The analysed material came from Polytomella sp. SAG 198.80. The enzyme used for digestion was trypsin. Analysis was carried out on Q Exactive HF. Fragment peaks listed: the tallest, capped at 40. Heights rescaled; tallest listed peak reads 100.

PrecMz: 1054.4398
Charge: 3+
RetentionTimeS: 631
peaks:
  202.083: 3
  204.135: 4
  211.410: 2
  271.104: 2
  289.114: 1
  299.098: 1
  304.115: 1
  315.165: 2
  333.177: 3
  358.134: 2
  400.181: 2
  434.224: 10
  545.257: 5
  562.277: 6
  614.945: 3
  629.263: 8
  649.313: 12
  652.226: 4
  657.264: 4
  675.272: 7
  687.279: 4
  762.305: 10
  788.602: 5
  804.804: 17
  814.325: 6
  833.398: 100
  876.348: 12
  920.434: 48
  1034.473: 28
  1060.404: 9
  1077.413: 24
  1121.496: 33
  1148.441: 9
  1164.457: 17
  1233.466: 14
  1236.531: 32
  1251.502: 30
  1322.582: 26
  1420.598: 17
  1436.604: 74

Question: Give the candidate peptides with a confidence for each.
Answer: STDFSHSNSNSSSSNSVNSNSNSPSSQTEGK (confidence 0.99)

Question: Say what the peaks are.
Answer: 204.135 is y2 | 333.177 is y3 | 434.224 is y4 | 562.277 is y5 | 649.313 is y6 | 833.398 is y8 | 920.434 is y9 | 1034.473 is y10 | 1121.496 is y11 | 1322.582 is y13 | 1436.604 is y14 | 304.115 is b3 | 675.272 is b6 | 762.305 is b7 | 876.348 is b8 | 1077.413 is b10 | 1164.457 is b11 | 1251.502 is b12 | 315.165 is y3-H2O | 545.257 is y5-NH3 | 1420.598 is y28-H2O++ | 657.264 is b6-H2O | 1060.404 is b10-NH3 | 1233.466 is b12-H2O | 804.804 is b16-H2O++ | 202.083 is internal SN | 271.104 is internal SNS-H2O | 289.114 is internal SNS | 400.181 is internal PSSQ

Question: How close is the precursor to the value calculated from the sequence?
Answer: The calculated m/z is 1054.4423, so the error is -2.3 ppm.